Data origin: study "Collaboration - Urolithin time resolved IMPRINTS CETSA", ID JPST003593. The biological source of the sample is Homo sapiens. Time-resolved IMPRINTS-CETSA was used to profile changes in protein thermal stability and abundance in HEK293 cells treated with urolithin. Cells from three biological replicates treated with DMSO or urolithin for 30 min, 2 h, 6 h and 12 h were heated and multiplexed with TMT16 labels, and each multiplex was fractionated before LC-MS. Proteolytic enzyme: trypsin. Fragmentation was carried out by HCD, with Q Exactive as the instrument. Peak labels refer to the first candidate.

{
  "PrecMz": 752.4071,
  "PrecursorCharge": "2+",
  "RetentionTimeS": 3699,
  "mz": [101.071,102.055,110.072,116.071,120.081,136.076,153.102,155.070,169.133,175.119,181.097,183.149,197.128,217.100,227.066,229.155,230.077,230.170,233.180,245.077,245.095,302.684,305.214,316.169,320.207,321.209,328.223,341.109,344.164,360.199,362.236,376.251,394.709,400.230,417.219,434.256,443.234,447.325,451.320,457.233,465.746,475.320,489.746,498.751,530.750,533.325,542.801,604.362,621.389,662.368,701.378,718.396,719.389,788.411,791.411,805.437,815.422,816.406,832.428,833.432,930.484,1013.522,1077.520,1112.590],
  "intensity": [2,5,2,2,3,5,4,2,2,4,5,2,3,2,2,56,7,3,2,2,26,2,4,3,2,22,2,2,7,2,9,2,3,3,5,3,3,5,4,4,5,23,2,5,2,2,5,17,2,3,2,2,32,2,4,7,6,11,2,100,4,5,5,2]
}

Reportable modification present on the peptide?
Yes, list a TMTpro tag on the N-terminus and oxidation on M7.

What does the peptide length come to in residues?
The peptide has 11 residues.

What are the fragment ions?
229.155: y2
328.223: y3
362.236: b1
475.320: b2
604.362: b3
719.389: b4
833.432: b5
930.484: b6
1077.520: b7
701.378: b4-H2O
815.422: b5-H2O
816.406: b5-NH3
1013.522: b7-CH4SO
1112.590: b8-CH4SO
447.325: a2
805.437: a5
169.133: int. VP-CO
197.128: int. VP
217.100: int. PM[Oxidation]-CO
227.066: int. ED-H2O
230.077: int. DN
245.077: int. ED
245.095: int. PM[Oxidation]
344.164: int. PM[Oxidation]V
443.234: int. PM[Oxidation]VV
102.055: immonium E
305.214: tag ion

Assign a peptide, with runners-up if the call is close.
[TMTpro]-GIEDNPM[Oxidation]VVPL
How sure: secure

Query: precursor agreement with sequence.
Calc. m/z 752.4060, error +1.4 ppm.

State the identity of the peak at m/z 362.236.
The identity of the m/z 362.236 peak is b1: the first residue (G), charge 1+.